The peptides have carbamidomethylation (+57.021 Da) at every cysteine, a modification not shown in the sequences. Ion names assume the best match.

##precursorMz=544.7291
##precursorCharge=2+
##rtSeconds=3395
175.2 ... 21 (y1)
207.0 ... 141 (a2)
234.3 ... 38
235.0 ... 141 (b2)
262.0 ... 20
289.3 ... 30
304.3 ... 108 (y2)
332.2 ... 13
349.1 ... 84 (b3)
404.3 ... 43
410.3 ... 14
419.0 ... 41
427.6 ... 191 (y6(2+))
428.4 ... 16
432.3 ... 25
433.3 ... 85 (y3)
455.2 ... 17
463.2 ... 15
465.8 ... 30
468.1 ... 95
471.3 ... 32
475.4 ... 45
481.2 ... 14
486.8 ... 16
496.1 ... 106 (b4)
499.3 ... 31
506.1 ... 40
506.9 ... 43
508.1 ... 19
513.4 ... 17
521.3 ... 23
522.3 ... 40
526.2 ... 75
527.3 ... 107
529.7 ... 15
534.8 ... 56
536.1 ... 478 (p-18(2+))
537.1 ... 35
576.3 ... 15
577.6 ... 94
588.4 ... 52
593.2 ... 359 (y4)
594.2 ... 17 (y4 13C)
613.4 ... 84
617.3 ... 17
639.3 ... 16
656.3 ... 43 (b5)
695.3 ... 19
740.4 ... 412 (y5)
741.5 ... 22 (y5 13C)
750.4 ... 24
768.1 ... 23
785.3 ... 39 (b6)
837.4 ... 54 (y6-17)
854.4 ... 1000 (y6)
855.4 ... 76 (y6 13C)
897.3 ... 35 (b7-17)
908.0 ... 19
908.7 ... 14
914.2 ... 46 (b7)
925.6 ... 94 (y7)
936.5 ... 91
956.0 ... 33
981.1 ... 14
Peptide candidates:
- YANFCEER, 0.99
Formula: C46H65N13O16S; Precursor mass error: +4.0 ppm; Explained intensity: 70%; Source protein: Uncharacterized protein (NCL1_32900, A0A8X6T4H3); Taxon: Trichonephila clavipes; Measured neutral mass: 1087.444 Da; Residues whose order the peaks leave open: none

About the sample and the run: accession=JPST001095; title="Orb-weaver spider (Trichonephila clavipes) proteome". The sample material stems from Trichonephila clavipes. Recorded for this sample: material: dragline silk. Digestion protease: trypsin. Instrument of acquisition: LTQ Orbitrap. Fragment masses are of low resolution, good to about 0.5 m/z.